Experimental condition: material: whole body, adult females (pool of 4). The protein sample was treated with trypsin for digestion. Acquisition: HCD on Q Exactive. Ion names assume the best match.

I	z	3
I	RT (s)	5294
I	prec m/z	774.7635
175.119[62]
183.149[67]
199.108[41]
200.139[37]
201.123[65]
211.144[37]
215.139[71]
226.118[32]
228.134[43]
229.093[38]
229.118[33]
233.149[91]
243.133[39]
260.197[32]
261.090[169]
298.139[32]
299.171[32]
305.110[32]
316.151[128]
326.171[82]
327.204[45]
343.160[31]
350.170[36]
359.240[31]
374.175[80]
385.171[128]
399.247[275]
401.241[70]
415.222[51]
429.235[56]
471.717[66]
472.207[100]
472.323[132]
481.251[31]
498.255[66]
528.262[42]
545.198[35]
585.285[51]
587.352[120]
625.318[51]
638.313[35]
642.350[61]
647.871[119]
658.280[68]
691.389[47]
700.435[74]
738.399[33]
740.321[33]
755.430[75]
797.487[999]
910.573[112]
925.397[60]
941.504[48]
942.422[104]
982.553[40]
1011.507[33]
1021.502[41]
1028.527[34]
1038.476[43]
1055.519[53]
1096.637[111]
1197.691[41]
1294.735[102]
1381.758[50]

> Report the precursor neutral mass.
2321.269 Da, which is the difference m/z − 1.00728 multiplied by 3.

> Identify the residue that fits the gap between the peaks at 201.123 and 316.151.
Observed difference: 115.028. Matching residue: aspartate (D). Residue mass: 115.027.

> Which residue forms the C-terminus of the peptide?
Residue: arginine (R).

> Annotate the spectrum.
y1 +R: 175.12
y3 +AL: 359.24
y4 +L: 472.32
y5 +D: 587.35
y6 +L: 700.44
y7 +P: 797.49
y7++: 399.25
y8 +L: 910.57
y10 +GE: 1096.64
y11 +T: 1197.69
y12 +P: 1294.74
y12++: 647.87
y13 +S: 1381.76
y13++: 691.39
b2 +LS: 201.12
b3 +D: 316.15
b4 +I: 429.24
b6 +VN: 642.35
b7 +L: 755.43
b8 +W: 941.50
b3-H2O: 298.14
b6-NH3: 625.32
b7-NH3: 738.40
b9-NH3: 1011.51
a4: 401.24
internal LP-CO: 183.15
internal PT: 199.11
internal NL-CO: 200.14
internal LP: 211.14
internal EL-CO: 215.14
internal NL: 228.13
internal DI: 229.12
internal EL: 243.13
internal PLD: 326.17
internal IVN: 327.20
internal SPTG: 343.16
internal PTGE: 385.17
internal SDIV: 415.22
internal PTGEL: 498.26

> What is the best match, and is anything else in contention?
1. LSDIVNLWSPTGELPLDLALR (prob. 99%)

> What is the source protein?
BTB domain-containing protein (PSYICH_LOCUS1087, A0A9P0G7F1), residues 244 to 264.

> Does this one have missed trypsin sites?
No missed cleavages.